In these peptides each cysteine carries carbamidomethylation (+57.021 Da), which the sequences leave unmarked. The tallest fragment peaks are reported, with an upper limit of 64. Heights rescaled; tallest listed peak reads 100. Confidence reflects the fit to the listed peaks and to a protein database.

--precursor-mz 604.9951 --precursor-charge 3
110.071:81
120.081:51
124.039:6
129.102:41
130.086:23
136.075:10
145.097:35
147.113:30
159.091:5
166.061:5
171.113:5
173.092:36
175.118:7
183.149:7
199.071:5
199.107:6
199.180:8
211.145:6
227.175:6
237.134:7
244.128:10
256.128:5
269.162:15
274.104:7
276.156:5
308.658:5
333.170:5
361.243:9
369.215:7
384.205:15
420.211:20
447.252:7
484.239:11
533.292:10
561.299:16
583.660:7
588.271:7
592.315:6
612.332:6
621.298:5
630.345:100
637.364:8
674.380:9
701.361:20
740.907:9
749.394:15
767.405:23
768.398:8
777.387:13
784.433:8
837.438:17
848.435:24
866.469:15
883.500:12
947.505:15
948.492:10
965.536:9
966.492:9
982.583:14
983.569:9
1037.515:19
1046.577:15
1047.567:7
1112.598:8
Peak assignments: 147.11 is y1; 276.16 is y2; 333.17 is y3; 420.21 is y4; 533.29 is y5; 630.35 is y6; 767.41 is y7; 384.21 is y7++; 866.47 is y8; 965.54 is y9; 1112.60 is y10; 588.27 is b6; 701.36 is b7; 848.44 is b8; 947.51 is b9; 1046.58 is b10; 592.32 is b11++; 740.91 is b14++; 129.10 is y1-H2O; 130.09 is y1-NH3; 612.33 is y6-H2O; 749.39 is y7-H2O; 269.16 is b3-CH4SO; 637.36 is b7-CH4SO; 784.43 is b8-CH4SO; 883.50 is b9-CH4SO; 583.66 is precursor-CH4SO+++; 171.11 is int. GL; 183.15 is int. PL-CO; 199.11 is int. PT; 211.15 is int. PL; 237.13 is int. VH; 256.13 is int. PTG; 274.10 is int. SGE; 369.22 is int. PTGL; 484.24 is int. PLSGE; 110.07 is Imm-H; 120.08 is Imm-F
Peptide call: KGM(ox)PTGLFVVHPLSGEK, probability 99%
Precursor error: +1.7 ppm
Share of listed intensity explained: 69%
Bonds covered: 11 of 16
Observed mass: 1811.963 Da
Order not shown by the fragments: K1-G6

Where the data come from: The sample was digested using trypsin. MS/MS on Q Exactive, fragmentation by HCD.